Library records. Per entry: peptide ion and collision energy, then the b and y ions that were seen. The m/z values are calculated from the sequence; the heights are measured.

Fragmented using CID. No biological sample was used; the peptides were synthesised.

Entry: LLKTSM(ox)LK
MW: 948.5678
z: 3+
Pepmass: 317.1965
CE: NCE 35
Peak m/z	Intensity	label
147.11	1	y1
227.18	8	b2
228.66	1	b4^2
345.70	1	b6^2
362.21	74	y6^2
418.75	100	y7^2
494.26	1	y4
595.31	7	y5

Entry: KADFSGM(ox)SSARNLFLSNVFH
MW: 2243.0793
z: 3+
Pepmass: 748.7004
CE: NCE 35
Peak m/z	Intensity	label
303.15	14	y2
303.65	3	b6^2
315.17	5	b3
462.23	2	b4
516.26	2	y4
577.77	2	b11^2
603.29	9	y5
659.36	5	y11^2
691.33	9	b13^2
702.87	2	y12^2
716.37	9	y6
764.86	10	b14^2
821.41	14	b15^2
840.36	2	b8
848.42	12	y15^2
863.44	9	y7
864.92	7	b16^2
891.93	17	y16^2
921.94	29	b17^2
965.47	33	y17^2
971.48	62	b18^2
976.53	2	y8
1022.98	41	y18^2
1045.01	100	b19^2
1058.50	50	y19^2
1090.57	2	y9

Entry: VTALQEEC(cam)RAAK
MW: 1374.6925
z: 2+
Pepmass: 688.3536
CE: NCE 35
Peak m/z	Intensity	label
201.12	2	b2
218.15	5	y2
272.16	11	b3
289.19	6	y3
367.68	3	y6^2
385.24	11	b4
432.21	2	y7^2
445.29	12	y4
496.23	22	y8^2
513.30	9	b5
544.26	25	b9^2
552.78	59	y9^2
579.78	28	b10^2
588.30	97	y10^2
605.32	53	y5
615.30	13	b11^2
638.82	83	y11^2
642.35	26	b6
734.36	52	y6
771.39	8	b7
863.40	100	y7
931.42	4	b8
991.46	98	y8
1087.52	16	b9
1104.55	22	y9
1158.56	39	b10
1175.58	27	y10
1229.59	86	b11
1276.63	1	y11

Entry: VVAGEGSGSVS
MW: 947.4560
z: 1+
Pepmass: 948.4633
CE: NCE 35
Peak m/z	Intensity	label
456.25	3	b5
493.23	7	y6
513.27	4	b6
600.30	6	b7
622.27	3	y7
657.32	10	b8
679.29	17	y8
744.35	27	b9
750.33	34	y9
843.42	100	b10

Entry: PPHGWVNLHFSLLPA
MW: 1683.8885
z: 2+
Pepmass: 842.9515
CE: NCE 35
Peak m/z	Intensity	label
519.77	2	b9^2
593.30	5	b10^2
636.82	8	b11^2
693.36	34	b12^2
745.90	3	y13^2
749.90	100	b13^2
784.44	2	y7
798.43	6	b14^2
901.47	2	b8
1038.53	2	b9
1185.60	1	b10
1385.71	2	b12
1498.80	4	b13

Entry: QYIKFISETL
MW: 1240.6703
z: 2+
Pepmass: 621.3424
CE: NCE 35
Peak m/z	Intensity	label
233.15	78	y2
292.13	13	b2
362.19	6	y3
405.21	16	b3
419.24	5	y7^2
449.22	81	y4
475.78	5	y8^2
505.27	5	b8^2
533.31	16	b4
555.80	100	b9^2
557.31	5	y9^2
562.31	14	y5
680.38	3	b5
709.38	27	y6
793.46	57	b6
837.47	43	y7
880.49	8	b7
950.56	32	y8
1009.54	29	b8
1110.58	8	b9
1113.62	3	y9

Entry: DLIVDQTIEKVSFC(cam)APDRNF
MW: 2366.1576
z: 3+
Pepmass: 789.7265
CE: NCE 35
Peak m/z	Intensity	label
229.12	3	b2
276.13	2	y4^2
280.13	5	y2
324.66	11	y5^2
342.20	11	b3
360.18	2	y6^2
436.23	4	y3
440.19	7	y7^2
441.27	7	b4
513.73	8	y8^2
551.26	4	y4
556.30	4	b5
557.24	8	y9^2
578.32	22	b10^2
606.78	10	y10^2
627.85	13	b11^2
648.31	100	y5
670.82	11	y11^2
671.37	30	b12^2
684.36	10	b6
719.35	45	y6
735.35	37	y12^2
744.90	19	b13^2
824.92	33	b14^2
842.41	10	y14^2
860.43	52	b15^2
879.38	29	y7
898.49	8	b8
906.44	8	y15^2
908.96	5	b16^2
963.95	16	y16^2
966.47	6	b17^2
1013.49	53	y17^2
1026.45	16	y8
1027.53	19	b9
1044.53	40	b18^2
1070.03	19	y18^2
1101.55	69	b19^2
1113.48	15	y9
1126.57	2	y19^2
1155.63	6	b10
1212.55	1	y10
1254.69	8	b11
1341.73	7	b12
1488.79	2	b13

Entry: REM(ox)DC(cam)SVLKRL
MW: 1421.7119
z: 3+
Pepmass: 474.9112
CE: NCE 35
Peak m/z	Intensity	label
265.19	7	y4^2
274.61	3	b4^2
288.20	3	y2
314.73	7	y5^2
358.24	3	y6^2
416.30	52	y3
433.19	3	b3
438.26	100	y7^2
447.68	14	b7^2
529.38	48	y4
548.21	34	b4
628.45	10	y5
708.24	3	b5
715.48	7	y6
795.28	10	b6
894.34	3	b7

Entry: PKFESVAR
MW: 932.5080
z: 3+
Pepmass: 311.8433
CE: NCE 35
Peak m/z	Intensity	label
173.12	5	y3^2
175.12	5	y1
187.12	5	b3^2
216.63	4	y4^2
226.15	4	b2
246.16	100	y2
251.64	8	b4^2
281.15	11	y5^2
295.15	10	b5^2
344.69	6	b6^2
345.22	37	y3
354.69	4	y6^2
373.22	1	b3
380.21	1	b7^2
418.73	27	y7^2
432.26	28	y4
502.27	8	b4
589.30	3	b5

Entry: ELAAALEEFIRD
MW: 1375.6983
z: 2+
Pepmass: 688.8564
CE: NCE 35
Peak m/z	Intensity	label
243.13	2	b2
290.15	18	y2
314.17	3	b3
385.21	4	b4
403.23	11	y3
456.25	6	b5
532.27	1	y9^2
550.30	14	y4
567.79	3	y10^2
569.33	11	b6
622.34	100	b11^2
624.34	7	y11^2
679.34	47	y5
698.37	3	b7
808.38	31	y6
827.41	8	b8
921.47	23	y7
974.48	8	b9
992.50	17	y8
1063.54	8	y9
1087.57	18	b10
1134.58	5	y10

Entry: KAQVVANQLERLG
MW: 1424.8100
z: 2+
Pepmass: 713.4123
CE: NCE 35
Peak m/z	Intensity	label
299.19	11	b6^2
328.20	5	b3
345.22	18	y3
356.21	2	b7^2
358.21	1	y6^2
415.23	4	y7^2
427.27	14	b4
474.27	17	y4
500.28	2	y9^2
526.33	23	b5
541.30	3	b10^2
549.82	2	y10^2
587.35	23	y5
597.37	19	b6
613.85	5	y11^2
619.35	52	b11^2
649.36	4	y12^2
675.90	98	b12^2
829.45	43	y7
839.47	8	b8
900.49	100	y8
952.56	10	b9
999.56	88	y9
1081.60	16	b10
1098.63	33	y10
1226.69	18	y11
1297.72	28	y12

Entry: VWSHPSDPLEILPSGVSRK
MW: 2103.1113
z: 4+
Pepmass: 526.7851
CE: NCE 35
Peak m/z	Intensity	label
286.15	11	b2
347.67	2	b6^2
365.71	44	y7^2
390.25	1	y3
405.18	7	b7^2
422.26	9	y8^2
432.59	14	y12^3
453.71	5	b8^2
478.80	9	y9^2
489.31	3	y4
510.25	14	b4
543.32	35	y10^2
546.34	4	y5
574.77	21	b10^2
577.98	6	y16^3
599.86	3	y11^2
607.30	100	b5
631.31	19	b11^2
633.37	5	y6
648.39	21	y12^2
653.34	1	b18^3
669.02	79	y18^3
687.86	2	b12^2
705.90	5	y13^2
730.42	29	y7
749.42	2	y14^2
797.94	25	y15^2
809.36	6	b7
906.41	4	b8
1148.54	4	b10
1261.62	1	b11